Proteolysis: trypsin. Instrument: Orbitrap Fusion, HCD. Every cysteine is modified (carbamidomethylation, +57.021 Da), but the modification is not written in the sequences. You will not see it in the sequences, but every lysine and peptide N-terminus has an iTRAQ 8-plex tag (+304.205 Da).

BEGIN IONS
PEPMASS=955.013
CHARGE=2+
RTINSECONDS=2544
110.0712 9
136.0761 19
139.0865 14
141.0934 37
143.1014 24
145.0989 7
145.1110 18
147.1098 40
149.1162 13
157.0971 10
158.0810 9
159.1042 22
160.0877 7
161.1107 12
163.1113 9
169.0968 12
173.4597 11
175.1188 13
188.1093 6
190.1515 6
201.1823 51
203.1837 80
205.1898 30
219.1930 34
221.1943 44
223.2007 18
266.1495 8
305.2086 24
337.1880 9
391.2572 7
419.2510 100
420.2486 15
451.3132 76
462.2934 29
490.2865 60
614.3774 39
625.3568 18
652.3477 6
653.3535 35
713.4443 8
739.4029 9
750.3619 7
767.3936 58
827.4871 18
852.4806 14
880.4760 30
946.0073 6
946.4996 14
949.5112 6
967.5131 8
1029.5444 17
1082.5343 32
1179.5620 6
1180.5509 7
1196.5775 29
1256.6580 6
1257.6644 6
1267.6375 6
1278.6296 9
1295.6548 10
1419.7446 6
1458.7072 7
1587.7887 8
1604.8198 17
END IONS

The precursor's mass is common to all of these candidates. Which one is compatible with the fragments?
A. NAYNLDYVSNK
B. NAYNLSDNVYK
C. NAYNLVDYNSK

B fits best. The b and y ions that match come to 11 for A, 16 for B and 11 for C.

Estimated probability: 99%
Peak assignments: 419.2510 -> b1, 451.3132 -> y1, 490.2865 -> b2, 767.3936 -> b4, 614.3774 -> y2, 653.3535 -> b3, 1082.5343 -> b7, 880.4760 -> b5, 462.2934 -> a2, 1196.5775 -> b8, 305.2086 -> tag ion, 136.0761 -> immonium Y, 625.3568 -> a3, 827.4871 -> y4, 1029.5444 -> y6, 946.4996 -> precursor-NH3++, 852.4806 -> a5, 1295.6548 -> b9, 739.4029 -> a4, 713.4443 -> y3, 967.5131 -> b6, 391.2572 -> a1, 750.3619 -> b4-NH3, 1458.7072 -> b10, 946.0073 -> precursor-H2O++, 1419.7446 -> y9